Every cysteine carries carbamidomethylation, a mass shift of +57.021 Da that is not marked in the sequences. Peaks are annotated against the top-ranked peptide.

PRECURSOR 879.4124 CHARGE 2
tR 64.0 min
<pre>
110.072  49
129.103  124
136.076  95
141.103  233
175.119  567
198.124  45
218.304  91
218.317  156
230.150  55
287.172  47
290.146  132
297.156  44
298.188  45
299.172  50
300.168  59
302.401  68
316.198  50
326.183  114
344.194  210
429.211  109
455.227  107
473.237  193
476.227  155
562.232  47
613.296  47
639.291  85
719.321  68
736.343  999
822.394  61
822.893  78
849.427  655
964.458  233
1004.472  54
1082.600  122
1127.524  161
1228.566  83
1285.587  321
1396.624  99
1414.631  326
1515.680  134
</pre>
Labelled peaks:
- 175.119: y1
- 290.146: y2
- 476.227: y3
- 639.291: y4
- 736.343: y5
- 849.427: y6
- 964.458: y7
- 1127.524: y8
- 1228.566: y9
- 1285.587: y10
- 1414.631: y11
- 1515.680: y12
- 344.194: b2
- 473.237: b3
- 719.321: y5-NH3
- 1396.624: y11-H2O
- 326.183: b2-H2O
- 455.227: b3-H2O
- 613.296: b5-H2O
- 1004.472: b8-H2O
- 316.198: a2
- 562.232: int PYWD
- 136.076: imm(Y)
Top candidate: K[GG]TEGTYDLPYWDR
How sure: very high, 99%
Calculated monoisotopic mass: 1756.8057 Da; Explained intensity: 77%; Bond coverage: 12 of 12; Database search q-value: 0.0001; Species: Homo sapiens; Order not shown by the fragments: none

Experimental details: The sample under study is from Homo sapiens. Sample conditions: strain: U2OS; material: cells; treatment: MG132 (proteasome inhibitor); dose: 10 µM; time: 4 h; medium: DMEM with 10% fetal bovine serum; extract: diGly (K-ε-GG) antibody enrichment; fraction: pool P1. Peptides were generated by digestion with trypsin. Instrument = Q Exactive; fragmentation = HCD.